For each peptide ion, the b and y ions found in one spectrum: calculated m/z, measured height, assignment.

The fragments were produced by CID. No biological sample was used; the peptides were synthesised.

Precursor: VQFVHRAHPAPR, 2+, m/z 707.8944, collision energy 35
1240.670[23.6] (b11+)
1187.654[2.4] (y10+)
1143.617[52.0] (b10+)
1072.580[3.4] (b9+)
1040.586[0.5] (y9+)
975.527[100.0] (b8+)
941.518[6.3] (y8+)
838.468[13.0] (b7+)
804.459[8.1] (y7+)
767.431[35.5] (b6+)
658.360[15.5] (y11++)
648.358[67.3] (y6+)
611.330[16.9] (b5+)
594.331[13.0] (y10++)
577.320[44.4] (y5+)
572.312[37.7] (b10++)
536.794[5.7] (b9++)
488.267[15.9] (b8++)
474.271[13.3] (b4+)
471.262[6.1] (y8++)
440.262[90.8] (y4+)
402.733[3.6] (y7++)
384.219[3.8] (b6++)
375.203[24.3] (b3+)
343.209[1.2] (y3+)
272.172[16.6] (y2+)
228.134[12.9] (b2+)

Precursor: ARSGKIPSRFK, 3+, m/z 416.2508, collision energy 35
747.451[2.1] (y6+)
710.431[0.1] (b7+)
634.367[74.7] (y5+)
613.378[39.0] (b6+)
588.354[0.5] (y10++)
550.820[8.0] (b10++)
537.314[8.9] (y4+)
510.303[3.1] (y9++)
500.294[50.8] (b5+)
477.286[3.6] (b9++)
466.787[2.6] (y8++)
450.282[3.5] (y3+)
438.277[0.7] (y7++)
399.235[6.0] (b8++)
374.229[35.1] (y6++)
372.199[4.3] (b4+)
355.719[4.5] (b7++)
317.687[100.0] (y5++)
315.178[0.7] (b3+)
307.193[73.1] (b6++)
269.161[1.2] (y4++)
250.651[2.8] (b5++)
228.146[1.9] (b2+)
158.092[0.1] (b3++)
147.113[2.4] (y1+)

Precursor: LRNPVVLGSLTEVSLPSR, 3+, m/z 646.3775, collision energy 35
1258.700[0.3] (y12+)
1150.694[0.5] (b11+)
1145.616[1.0] (y11+)
1088.595[0.5] (y10+)
1049.647[1.8] (b10+)
1001.563[0.4] (y9+)
936.562[1.6] (b9+)
912.521[0.9] (y17++)
888.479[11.6] (y8+)
882.007[1.5] (b17++)
849.531[1.0] (b8+)
838.491[5.3] (b16++)
834.470[0.7] (y16++)
792.509[3.6] (b7+)
789.964[100.0] (b15++)
787.431[8.5] (y7+)
777.448[0.2] (y15++)
733.422[82.2] (b14++)
728.922[0.9] (y14++)
689.906[37.0] (b13++)
679.425[3.4] (b6+)
679.388[3.4] (y13++)
658.388[17.8] (y6+)
640.372[12.3] (b12++)
580.357[2.2] (b5+)
575.851[15.0] (b11++)
573.312[0.9] (y11++)
559.320[25.2] (y5+)
544.801[1.5] (y10++)
525.327[7.9] (b10++)
501.285[0.5] (y9++)
472.288[44.4] (y4+)
468.785[2.2] (b9++)
444.743[2.1] (y8++)
425.269[1.6] (b8++)
396.758[1.3] (b7++)
394.219[0.2] (y7++)
384.235[0.5] (b3+)
359.204[59.9] (y3+)
340.216[0.9] (b6++)
280.164[0.1] (y5++)
270.192[0.6] (b2+)
262.151[0.9] (y2+)
241.148[0.1] (b4++)

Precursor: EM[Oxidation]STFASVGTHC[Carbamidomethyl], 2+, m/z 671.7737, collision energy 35
1213.498[0.5] (y11+)
1164.499[6.6] (b11+)
1066.462[18.8] (y10+)
1027.440[1.7] (b10+)
979.430[12.2] (y9+)
926.392[5.5] (b9+)
878.383[26.3] (y8+)
869.371[10.8] (b8+)
770.303[5.5] (b7+)
731.314[81.3] (y7+)
683.271[4.3] (b6+)
660.277[80.0] (y6+)
612.233[10.1] (b5+)
607.252[17.7] (y11++)
582.753[9.7] (b11++)
573.245[43.2] (y5+)
533.735[7.1] (y10++)
490.219[4.6] (y9++)
474.177[100.0] (y4+)
465.165[2.0] (b4+)
439.695[1.3] (y8++)
417.155[9.7] (y3+)
366.161[2.1] (y7++)
364.117[2.4] (b3+)
316.107[6.8] (y2+)
277.085[4.4] (b2+)

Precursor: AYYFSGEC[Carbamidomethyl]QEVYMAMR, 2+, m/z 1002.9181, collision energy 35
1830.717[22.4] (b15+)
1770.728[1.7] (y14+)
1699.677[15.3] (b14+)
1628.640[27.7] (b13+)
1607.665[14.6] (y13+)
1497.599[26.3] (b12+)
1460.597[47.5] (y12+)
1373.565[70.1] (y11+)
1334.536[31.9] (b11+)
1316.543[33.0] (y10+)
1235.467[18.2] (b10+)
1187.501[42.3] (y9+)
1106.425[11.1] (b9+)
1027.470[15.8] (y8+)
978.366[16.4] (b8+)
967.400[45.5] (y15++)
899.411[48.8] (y7+)
885.868[91.0] (y14++)
818.336[26.7] (b7+)
804.336[49.6] (y13++)
770.369[39.5] (y6+)
689.293[9.7] (b6+)
687.286[13.6] (y11++)
671.300[100.0] (y5+)
632.271[9.0] (b5+)
594.254[15.1] (y9++)
545.239[6.8] (b4+)
514.239[6.9] (y8++)
508.237[41.7] (y4+)
398.171[14.7] (b3+)
377.197[21.3] (y3+)
306.159[3.3] (y2+)

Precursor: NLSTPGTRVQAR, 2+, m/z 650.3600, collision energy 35
1125.601[69.9] (b11+)
1072.586[16.8] (y10+)
1054.564[21.2] (b10+)
985.554[8.3] (y9+)
926.505[15.7] (b9+)
884.506[43.3] (y8+)
827.437[30.4] (b8+)
787.453[3.8] (y7+)
730.432[3.0] (y6+)
671.336[1.9] (b7+)
593.339[34.4] (y11++)
570.288[1.7] (b6+)
563.304[3.3] (b11++)
536.797[58.6] (y10++)
527.786[7.4] (b10++)
513.267[2.6] (b5+)
493.281[25.1] (y9++)
473.283[42.1] (y4+)
463.756[5.8] (b9++)
442.757[100.0] (y8++)
416.214[6.3] (b4+)
414.222[1.1] (b8++)
394.230[2.4] (y7++)
374.215[12.4] (y3+)
365.720[4.0] (y6++)
315.166[13.0] (b3+)
246.156[8.7] (y2+)
228.134[59.0] (b2+)

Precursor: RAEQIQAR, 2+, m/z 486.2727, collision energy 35
815.437[77.8] (y7+)
797.426[63.5] (b7+)
744.400[29.7] (y6+)
726.389[67.7] (b6+)
615.357[89.5] (y5+)
598.331[60.2] (b5+)
408.222[100.0] (y7++)
399.217[10.2] (b7++)
374.215[12.0] (y3+)
363.698[9.1] (b6++)
357.188[76.3] (b3+)
308.182[3.6] (y5++)
299.669[11.1] (b5++)
246.156[17.4] (y2+)
244.153[8.2] (y4++)
243.127[8.4] (b4++)
228.146[11.6] (b2+)
175.119[48.2] (y1+)

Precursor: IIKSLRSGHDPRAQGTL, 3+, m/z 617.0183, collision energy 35
1204.680[0.1] (b11+)
1138.560[0.2] (y11+)
1107.627[3.7] (b10+)
1051.528[0.3] (y10+)
994.506[2.0] (y9+)
992.600[0.7] (b9+)
868.482[9.7] (y16++)
859.476[8.3] (b16++)
857.448[2.4] (y8+)
855.541[1.3] (b8+)
811.940[100.0] (y15++)
808.953[2.6] (b15++)
798.520[0.8] (b7+)
780.442[2.1] (b14++)
747.892[41.3] (y14++)
742.421[83.5] (y7+)
716.413[1.0] (b13++)
711.488[0.9] (b6+)
704.376[5.6] (y13++)
680.894[0.5] (b12++)
647.834[1.3] (y12++)
645.368[0.8] (y6+)
602.844[3.6] (b11++)
569.784[1.4] (y11++)
554.317[48.6] (b10++)
526.268[1.5] (y10++)
496.804[6.0] (b9++)
489.267[1.8] (y5+)
442.302[2.0] (b4+)
429.227[0.5] (y8++)
428.274[0.8] (b8++)
418.230[0.7] (y4+)
371.714[0.7] (y7++)
356.247[0.8] (b6++)
355.270[0.6] (b3+)
323.188[0.3] (y6++)
290.171[0.8] (y3+)
278.197[0.1] (b5++)
233.150[0.7] (y2+)
227.175[3.2] (b2+)
178.139[0.1] (b3++)